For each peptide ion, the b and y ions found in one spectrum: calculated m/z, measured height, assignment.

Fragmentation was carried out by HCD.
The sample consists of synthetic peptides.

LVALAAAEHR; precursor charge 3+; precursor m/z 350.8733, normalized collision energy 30
175.12(31) "y1" / 213.16(13) "b2" / 256.63(5) "y4(2+)" / 284.20(8) "b3" / 292.15(12) "y5(2+)" /
312.18(34) "y2" / 327.67(15) "y6(2+)" / 419.73(3) "y8(2+)" / 441.22(17) "y3" / 512.26(37) "y4" /
583.29(59) "y5" / 654.33(100) "y6" / 767.42(10) "y7" / 838.45(3) "y8"

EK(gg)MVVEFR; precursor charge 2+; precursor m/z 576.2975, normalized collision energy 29
175.12(8) "y1" / 322.19(35) "y2" / 372.19(11) "b2" / 451.23(42) "y3" / 503.23(7) "b3" /
511.78(7) "y7(2+)" / 550.30(63) "y4" / 602.30(2) "b4" / 649.37(53) "y5" / 701.37(1) "b5" /
780.41(100) "y6" / 830.41(1) "b6"

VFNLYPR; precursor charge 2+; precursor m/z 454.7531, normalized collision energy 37
175.12(33) "y1" / 247.14(15) "b2" / 272.17(43) "y2" / 361.19(7) "b3" / 435.24(31) "y3" /
548.32(32) "y4" / 662.36(100) "y5" / 809.43(34) "y6"

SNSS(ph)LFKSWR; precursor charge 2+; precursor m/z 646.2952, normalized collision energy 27
175.12(25) "y1" / 202.08(54) "b2" / 289.11(10) "b3" / 361.20(22) "y2" / 448.23(100) "y3" /
502.24(11) "y7(2+)" / 545.76(38) "y8(2+)" / 569.20(5) "b5" / 576.33(61) "y4" / 602.78(16) "y9(2+)" /
723.39(71) "y5" / 836.48(35) "y6" / 844.36(10) "b7" / 931.39(5) "b8" / 1003.48(13) "y7" /
1090.51(9) "y8" / 1117.47(4) "b9"

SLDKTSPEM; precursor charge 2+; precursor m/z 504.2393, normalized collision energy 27
150.06(27) "y1" / 201.12(100) "b2" / 279.10(1) "y2" / 316.15(2) "b3" / 365.19(2) "b7(2+)" /
376.15(11) "y3" / 429.71(1) "b8(2+)" / 444.25(2) "b4" / 460.72(1) "y8(2+)" / 463.19(2) "y4" /
545.29(3) "b5" / 632.33(14) "b6" / 729.38(2) "b7" / 807.36(38) "y7" / 858.42(22) "b8"

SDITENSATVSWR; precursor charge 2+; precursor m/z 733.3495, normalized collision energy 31
175.12(14) "y1" / 203.07(15) "b2" / 316.15(22) "b3" / 361.20(12) "y2" / 417.20(23) "b4" /
448.23(56) "y3" / 547.30(26) "y4" / 648.35(39) "y5" / 719.38(38) "y6" / 806.42(43) "y7" /
920.46(92) "y8" / 1049.50(70) "y9" / 1150.55(100) "y10"

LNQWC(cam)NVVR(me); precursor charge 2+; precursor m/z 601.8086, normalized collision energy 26
189.13(19) "y1" / 228.13(32) "b2" / 288.20(20) "y2" / 331.18(3) "y5(2+)" / 356.19(32) "b3" /
387.27(9) "y3" / 424.22(4) "y6(2+)" / 488.25(29) "y7(2+)" / 501.31(26) "y4" / 542.27(8) "b4" /
545.27(21) "y8(2+)" / 661.35(82) "y5" / 702.30(2) "b5" / 847.42(100) "y6" / 915.41(2) "b7" /
975.48(47) "y7" / 1014.48(1) "b8" / 1089.53(5) "y8"

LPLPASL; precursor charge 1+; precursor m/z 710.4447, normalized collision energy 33
211.14(27) "b2" / 219.13(11) "y2" / 290.17(5) "y3" / 324.23(9) "b3" / 387.22(100) "y4" /
421.28(4) "b4" / 492.32(5) "b5" / 500.31(10) "y5" / 579.35(3) "b6" / 597.36(8) "y6"

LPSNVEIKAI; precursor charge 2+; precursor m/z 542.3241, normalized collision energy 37
132.10(76) "y1" / 203.14(67) "y2" / 211.14(39) "b2" / 298.18(10) "b3" / 331.23(90) "y3" /
444.32(33) "y4" / 476.78(6) "b9(2+)" / 485.78(55) "y9(2+)" / 511.29(22) "b5" / 573.36(23) "y5" /
640.33(100) "b6" / 672.43(13) "y6" / 753.41(17) "b7" / 786.47(15) "y7" / 873.50(45) "y8" /
952.55(5) "b9" / 970.56(17) "y9"

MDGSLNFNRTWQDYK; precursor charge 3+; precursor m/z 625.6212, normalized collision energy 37
147.11(51) "y1" / 247.07(32) "b2" / 304.10(7) "b3" / 310.18(100) "y2" / 425.20(18) "y3" /
553.26(8) "y4" / 629.30(4) "y9(2+)" / 686.33(13) "y10(2+)" / 739.34(7) "y5" / 742.87(7) "y11(2+)" /
786.38(5) "y12(2+)" / 814.89(19) "y13(2+)" / 840.39(6) "y6" / 872.41(16) "y14(2+)" / 996.49(5) "y7" /
1110.53(10) "y8" / 1257.60(9) "y9" / 1371.64(11) "y10"

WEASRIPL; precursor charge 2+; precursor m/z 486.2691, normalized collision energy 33
132.10(3) "y1" / 229.15(26) "y2" / 316.13(9) "b2" / 342.24(1) "y3" / 498.34(1) "y4" /
585.37(20) "y5" / 630.30(9) "b5" / 656.41(100) "y6" / 743.38(3) "b6" / 785.45(74) "y7"